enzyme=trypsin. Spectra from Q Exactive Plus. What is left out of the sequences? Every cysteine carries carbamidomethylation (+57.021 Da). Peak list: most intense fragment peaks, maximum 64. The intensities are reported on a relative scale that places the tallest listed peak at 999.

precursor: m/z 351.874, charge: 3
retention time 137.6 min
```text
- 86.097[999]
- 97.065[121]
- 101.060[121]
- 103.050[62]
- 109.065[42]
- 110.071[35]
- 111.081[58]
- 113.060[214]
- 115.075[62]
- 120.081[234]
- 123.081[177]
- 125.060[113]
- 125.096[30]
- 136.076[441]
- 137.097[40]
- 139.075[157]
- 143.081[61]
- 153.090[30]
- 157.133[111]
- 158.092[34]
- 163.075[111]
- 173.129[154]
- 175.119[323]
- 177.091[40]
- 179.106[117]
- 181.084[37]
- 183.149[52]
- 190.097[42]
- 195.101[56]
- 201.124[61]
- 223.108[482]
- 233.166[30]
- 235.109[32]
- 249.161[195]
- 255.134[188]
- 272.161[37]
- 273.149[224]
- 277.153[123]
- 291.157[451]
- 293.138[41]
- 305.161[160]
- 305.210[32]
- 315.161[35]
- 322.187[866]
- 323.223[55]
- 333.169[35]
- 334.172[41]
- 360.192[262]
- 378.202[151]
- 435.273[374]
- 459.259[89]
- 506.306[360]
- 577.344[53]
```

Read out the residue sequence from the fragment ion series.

With a charge of 3+, the precursor at m/z 351.874 amounts to 1052.600 Da as a neutral molecule.

y ions, from the C-terminus, starting at water plus a proton (19.018):
y1 175.119: +156.101 = R
y2 322.187: +147.068 = F
y3 435.273: +113.086 = L/I
y4 506.306: +71.033 = A
y5 577.344: +71.038 = A
From the last y ion to the intact peptide (MH+): 476.26 = residues not identified by this step

b series | from N-terminus | start H+ (1.007):
b2 277.153: +276.146 = a gap, perhaps L/I + Y
b3 378.202: +101.049 = T

b 378.202 plus y 577.344 differs from the neutral mass plus two protons by 99.07 = V

Reading, N- to C-terminus: [276.146 Da]TVAALFR (unresolved stretches are given as masses). Each L may be isoleucine.

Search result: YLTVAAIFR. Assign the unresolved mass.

YL accounts for the 276.146 gap (calc. 276.147).
The whole peptide comes to 1052.602 Da, against 1052.600 measured.

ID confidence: 0.99
Labelled peaks:
175.12	y1
322.19	y2
435.27	y3
506.31	y4
577.34	y5
277.15	b2
378.20	b3
158.09	y1-NH3
305.16	y2-NH3
360.19	b3-H2O
459.26	b4-H2O
249.16	a2
143.08	int(AA)
173.13	int(TV-CO)
201.12	int(TV)
272.16	int(TVA)
86.10	imm. L/I
120.08	imm. F
136.08	imm. Y